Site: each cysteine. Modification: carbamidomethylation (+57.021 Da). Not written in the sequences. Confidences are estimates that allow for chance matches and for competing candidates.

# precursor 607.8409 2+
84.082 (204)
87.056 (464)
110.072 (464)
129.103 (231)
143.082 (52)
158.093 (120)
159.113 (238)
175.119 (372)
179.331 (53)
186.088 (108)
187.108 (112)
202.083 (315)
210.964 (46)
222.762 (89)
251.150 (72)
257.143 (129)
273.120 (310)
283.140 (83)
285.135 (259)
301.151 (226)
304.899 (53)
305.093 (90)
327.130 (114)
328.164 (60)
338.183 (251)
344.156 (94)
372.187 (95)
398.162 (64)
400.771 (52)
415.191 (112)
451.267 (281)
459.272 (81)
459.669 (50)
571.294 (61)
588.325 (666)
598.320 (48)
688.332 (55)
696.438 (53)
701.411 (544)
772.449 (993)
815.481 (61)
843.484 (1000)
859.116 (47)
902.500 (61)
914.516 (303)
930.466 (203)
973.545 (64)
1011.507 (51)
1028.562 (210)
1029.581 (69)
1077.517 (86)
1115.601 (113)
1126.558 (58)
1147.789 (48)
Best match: VSNAAAIHLYR
Confidence: high, 90%
Mods: none | Molecular formula: C54H87N17O15 | Precursor mass error: +8.6 ppm | Intensity explained: 75% | Cleavages seen: 10 of 10 | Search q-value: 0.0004 | Organism: Sordaria macrospora
Marked peaks:
84.082 (204) (none)
87.056 (464) (imm(N))
110.072 (464) (imm(H))
129.103 (231) (none)
143.082 (52) (internal AA)
158.093 (120) (y1-NH3)
159.113 (238) (a2)
175.119 (372) (y1)
179.331 (53) (none)
186.088 (108) (internal NA)
187.108 (112) (b2)
202.083 (315) (internal SN)
210.964 (46) (none)
222.762 (89) (none)
251.150 (72) (internal IH)
257.143 (129) (none)
273.120 (310) (internal SNA)
283.140 (83) (b3-H2O)
285.135 (259) (none)
301.151 (226) (b3)
304.899 (53) (none)
305.093 (90) (none)
327.130 (114) (none)
328.164 (60) (internal NAAA)
338.183 (251) (y2)
344.156 (94) (internal SNAA)
372.187 (95) (b4)
398.162 (64) (none)
400.771 (52) (none)
415.191 (112) (none)
451.267 (281) (y3)
459.272 (81) (none)
459.669 (50) (none)
571.294 (61) (y4-NH3)
588.325 (666) (y4)
598.320 (48) (none)
688.332 (55) (none)
696.438 (53) (none)
701.411 (544) (y5)
772.449 (993) (y6)
815.481 (61) (none)
843.484 (1000) (y7)
859.116 (47) (none)
902.500 (61) (none)
914.516 (303) (y8)
930.466 (203) (none)
973.545 (64) (none)
1011.507 (51) (none)
1028.562 (210) (y9)
1029.581 (69) (none)
1077.517 (86) (none)
1115.601 (113) (y10)
1126.558 (58) (none)
1147.789 (48) (none)

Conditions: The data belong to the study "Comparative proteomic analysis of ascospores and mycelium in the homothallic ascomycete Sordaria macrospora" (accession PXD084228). Taxon: Sordaria macrospora. Sample details: genotype: wild type; medium: SWG medium. Cleaved with trypsin. Setup: Q Exactive HF, HCD.